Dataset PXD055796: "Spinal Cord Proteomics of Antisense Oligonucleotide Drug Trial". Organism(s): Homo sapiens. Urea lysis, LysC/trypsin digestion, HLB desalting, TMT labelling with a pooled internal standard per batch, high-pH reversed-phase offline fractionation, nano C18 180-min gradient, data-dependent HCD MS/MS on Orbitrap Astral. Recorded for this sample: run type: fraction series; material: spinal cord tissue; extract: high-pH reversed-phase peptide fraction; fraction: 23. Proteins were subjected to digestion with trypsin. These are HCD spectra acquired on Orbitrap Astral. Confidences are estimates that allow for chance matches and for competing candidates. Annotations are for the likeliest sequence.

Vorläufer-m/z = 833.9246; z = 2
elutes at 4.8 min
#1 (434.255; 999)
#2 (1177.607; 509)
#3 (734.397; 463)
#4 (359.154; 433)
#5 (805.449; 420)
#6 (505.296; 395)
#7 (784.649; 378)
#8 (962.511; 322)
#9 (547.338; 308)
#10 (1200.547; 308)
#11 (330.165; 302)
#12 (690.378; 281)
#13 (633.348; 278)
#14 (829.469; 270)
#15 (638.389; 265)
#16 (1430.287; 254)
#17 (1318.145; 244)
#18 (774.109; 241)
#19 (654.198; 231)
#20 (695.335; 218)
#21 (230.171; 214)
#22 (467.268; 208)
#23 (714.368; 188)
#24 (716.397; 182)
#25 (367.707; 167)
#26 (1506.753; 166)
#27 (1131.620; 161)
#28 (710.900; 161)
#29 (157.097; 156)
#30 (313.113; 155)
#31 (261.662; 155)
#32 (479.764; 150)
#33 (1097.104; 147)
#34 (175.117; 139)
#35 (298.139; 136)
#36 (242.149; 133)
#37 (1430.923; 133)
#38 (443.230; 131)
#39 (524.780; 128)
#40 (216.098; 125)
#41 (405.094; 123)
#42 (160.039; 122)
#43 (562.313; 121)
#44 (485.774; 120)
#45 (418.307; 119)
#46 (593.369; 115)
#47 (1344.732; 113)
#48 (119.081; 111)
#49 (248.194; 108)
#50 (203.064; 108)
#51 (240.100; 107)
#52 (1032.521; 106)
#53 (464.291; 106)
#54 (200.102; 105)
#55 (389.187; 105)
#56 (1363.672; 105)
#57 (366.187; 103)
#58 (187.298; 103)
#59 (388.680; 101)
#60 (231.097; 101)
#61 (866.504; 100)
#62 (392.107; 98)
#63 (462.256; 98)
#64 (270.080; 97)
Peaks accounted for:
  231.097 y2-18
  330.165 internal TLD
  359.154 y3-18
  434.255 b1
  505.296 b2
  633.348 b3
  716.397 b4-18
  734.397 b4
  829.469 b5-18
  962.511 b6
  1032.521 b7-17
  1177.607 b8
Leading candidate: (+304.21)-EAQTLDSQIQET
Confidence in the match: high
Alternative assignments: none in contention
PTMs: a TMTpro tag on the N-terminus
Calculated mass: 1665.8382 Da
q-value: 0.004
Peptide ends: one end was not made by the enzyme